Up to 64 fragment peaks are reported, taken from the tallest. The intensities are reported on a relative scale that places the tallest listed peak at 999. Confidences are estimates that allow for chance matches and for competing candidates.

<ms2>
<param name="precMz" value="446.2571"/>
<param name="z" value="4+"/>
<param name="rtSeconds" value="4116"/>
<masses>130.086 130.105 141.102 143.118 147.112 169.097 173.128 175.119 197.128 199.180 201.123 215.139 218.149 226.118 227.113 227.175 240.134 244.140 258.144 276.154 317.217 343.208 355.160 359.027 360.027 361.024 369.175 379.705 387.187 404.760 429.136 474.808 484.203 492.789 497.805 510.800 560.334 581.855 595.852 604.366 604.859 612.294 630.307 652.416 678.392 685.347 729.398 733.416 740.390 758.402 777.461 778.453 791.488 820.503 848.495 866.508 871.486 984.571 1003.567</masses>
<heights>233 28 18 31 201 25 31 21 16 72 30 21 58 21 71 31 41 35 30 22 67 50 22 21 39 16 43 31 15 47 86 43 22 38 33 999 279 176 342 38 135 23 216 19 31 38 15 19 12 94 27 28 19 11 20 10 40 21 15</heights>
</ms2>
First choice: TSKPAAEILIKPQEEK
Estimated confidence: 0.99
Elemental formula: C79H136N20O26
Precursor error: +3.3 ppm
Matched intensity: 27%
Bond coverage: 8 of 15
Protein match: Proliferation marker protein Ki-67 (Mki67, E9PVX6)
Residues: 3107-3122
Taxon: Mus musculus
Observed mass: 1780.999 Da
Stretches of unproven order: T1-K3, P4-E7, P12-E14
Marked peaks: y1-NH3+ at 130.086, y1+ at 147.112, internal-PAA at 240.134, y2-H2O+ at 258.144, y2+ at 276.154, internal-PQE at 355.160, internal-PAAE at 369.175, y6++ at 379.705, y3-H2O+ at 387.187, internal-PQEE at 484.203, y8++ at 492.789, y5-H2O+ at 612.294, y5+ at 630.307, b7+ at 685.347, y13++ at 733.416, y6-H2O+ at 740.390, y6+ at 758.402, y7+ at 871.486, y8+ at 984.571

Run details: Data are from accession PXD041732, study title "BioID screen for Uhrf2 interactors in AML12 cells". Organism of origin: Mus musculus. Sample conditions: strain: AML12; material: hepatocyte cell line cells; genotype: doxycycline-inducible Uhrf2-BioID; treatment: doxycycline + MG-132; dose: doxycycline 10 ug/ml, MG-132 5 uM; medium: DMEM, 10% FBS, 1% penicillin/streptomycin, 50 uM biotin; extract: streptavidin pull-down of biotinylated proteins. Digestion enzyme: trypsin. The mass spectrometer used for acquisition was Q Exactive HF.